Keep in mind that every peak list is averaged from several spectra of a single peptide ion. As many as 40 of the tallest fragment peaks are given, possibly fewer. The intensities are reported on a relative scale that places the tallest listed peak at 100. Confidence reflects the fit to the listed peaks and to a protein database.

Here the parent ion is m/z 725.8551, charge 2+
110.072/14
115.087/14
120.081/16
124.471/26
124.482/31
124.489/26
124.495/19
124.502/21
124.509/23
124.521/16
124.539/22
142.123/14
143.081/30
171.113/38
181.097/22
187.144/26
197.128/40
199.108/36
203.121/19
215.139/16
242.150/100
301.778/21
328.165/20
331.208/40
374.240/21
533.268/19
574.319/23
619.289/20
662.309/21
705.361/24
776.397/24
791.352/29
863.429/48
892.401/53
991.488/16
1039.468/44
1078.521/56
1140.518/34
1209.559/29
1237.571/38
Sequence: AAVMSQSAMAENLK (prob. 99%)
Calculated mass: 1449.6956 Da | Intensity explained: 34% | Cleavages seen: 9 of 13 | Organism: Escherichia coli | Order not shown by the fragments: A10-E11, N12-K14
Peak annotations: 374.240 y3; 574.319 y5; 705.361 y6; 776.397 y7; 863.429 y8; 991.488 y9; 1078.521 y10; 1209.559 y11; 143.081 b2; 242.150 b3; 115.087 a2

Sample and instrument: The sample comes from Escherichia coli. Fragmentation by HCD.